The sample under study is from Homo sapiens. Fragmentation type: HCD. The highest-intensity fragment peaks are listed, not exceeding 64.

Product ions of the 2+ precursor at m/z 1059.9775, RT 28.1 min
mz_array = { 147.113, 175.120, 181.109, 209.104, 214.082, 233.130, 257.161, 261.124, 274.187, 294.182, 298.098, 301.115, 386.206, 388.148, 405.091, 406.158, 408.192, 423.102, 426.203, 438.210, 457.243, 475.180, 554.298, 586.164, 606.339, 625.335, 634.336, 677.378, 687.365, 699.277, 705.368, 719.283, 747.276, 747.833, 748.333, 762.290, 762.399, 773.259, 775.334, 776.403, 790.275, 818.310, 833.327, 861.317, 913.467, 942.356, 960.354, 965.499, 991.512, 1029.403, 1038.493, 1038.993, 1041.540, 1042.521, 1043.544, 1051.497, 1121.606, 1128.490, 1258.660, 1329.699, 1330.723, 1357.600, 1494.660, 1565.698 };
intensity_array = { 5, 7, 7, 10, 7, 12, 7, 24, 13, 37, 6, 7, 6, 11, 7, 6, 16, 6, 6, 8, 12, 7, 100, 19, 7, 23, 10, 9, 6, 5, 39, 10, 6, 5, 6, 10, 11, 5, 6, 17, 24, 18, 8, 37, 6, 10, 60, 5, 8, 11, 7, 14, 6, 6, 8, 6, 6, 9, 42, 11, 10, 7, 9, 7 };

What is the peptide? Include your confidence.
{"[+43.0058]-STSSSC[+57.0215]HAPAVTQHAPYFK": 0.90}

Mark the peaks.
554.298 -> y4, 1258.660 -> y11, 861.317 -> b8, 294.182 -> y2, 261.124 -> internal-PY, 790.275 -> b7, 625.335 -> y5, 408.192 -> internal-PYF, 457.243 -> y3, 233.130 -> internal-PY-CO, 1029.403 -> b10, 1329.699 -> y12, 762.399 -> y6, 388.148 -> b4-H2O, 762.290 -> a7, 209.104 -> internal-HA, 634.336 -> internal-PAVTQH, 1128.490 -> b11, 1494.660 -> b14, 438.210 -> internal-TQHA, 833.327 -> a8, 991.512 -> y8, 301.115 -> b3-H2O, 181.109 -> internal-HA-CO, 475.180 -> b5-H2O, 1357.600 -> b13, 214.082 -> b2-H2O, 1565.698 -> b15, 748.333 -> b14 2+ isotope, 298.098 -> internal-C[+57.0215]H, 406.158 -> b4, 147.113 -> y1, 747.833 -> b14 2+

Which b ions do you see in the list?
b4, b7, b8, b10, b11, b13, b14 and b15.